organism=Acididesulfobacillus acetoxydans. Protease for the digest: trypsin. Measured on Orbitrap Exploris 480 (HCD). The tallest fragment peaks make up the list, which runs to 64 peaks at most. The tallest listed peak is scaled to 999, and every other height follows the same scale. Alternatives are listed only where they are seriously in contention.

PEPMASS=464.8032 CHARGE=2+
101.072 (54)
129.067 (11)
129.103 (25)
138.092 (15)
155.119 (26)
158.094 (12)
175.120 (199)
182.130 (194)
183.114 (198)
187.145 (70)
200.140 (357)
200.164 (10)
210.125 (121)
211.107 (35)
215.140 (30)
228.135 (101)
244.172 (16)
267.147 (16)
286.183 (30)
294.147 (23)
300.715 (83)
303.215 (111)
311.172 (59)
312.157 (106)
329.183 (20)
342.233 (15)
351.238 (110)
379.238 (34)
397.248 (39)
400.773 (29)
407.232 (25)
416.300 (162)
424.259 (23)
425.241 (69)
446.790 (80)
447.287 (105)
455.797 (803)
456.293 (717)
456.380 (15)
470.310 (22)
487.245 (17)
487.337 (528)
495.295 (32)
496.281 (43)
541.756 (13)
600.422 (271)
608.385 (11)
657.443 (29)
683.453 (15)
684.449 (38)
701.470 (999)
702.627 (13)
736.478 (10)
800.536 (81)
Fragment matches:
701.470 y_6
455.797 p-H2O^2
456.293 p-NH3^2
487.337 y_4
200.140 a_2
600.422 y_5
175.120 y_1
416.300 y_3
210.125 b_2-H2O
303.215 y_2
351.238 y_6^2
312.157 b_3-NH3
228.135 b_2
300.715 y_5^2
800.536 y_7
187.145 int. TL-CO
425.241 b_4-NH3
311.172 b_3-H2O
101.072 a_1
496.281 b_5-NH3
684.449 y_6-NH3
211.107 b_2-NH3
495.295 b_5-H2O
215.140 int. TL
400.773 y_7^2
424.259 b_4-H2O
470.310 y_4-NH3
329.183 b_3
244.172 y_4^2
342.233 y_6-H2O^2
683.453 y_6-H2O
158.094 y_1-NH3
608.385 b_6-H2O
736.478 b_7-H2O
Best candidate: QVTLAIKR
Assignment confidence: 99%
Other candidates: -
Modifications: none
Monoisotopic mass: 927.5866 Da
Precursor error: +5.7 ppm
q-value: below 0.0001
Order not shown by the fragments: none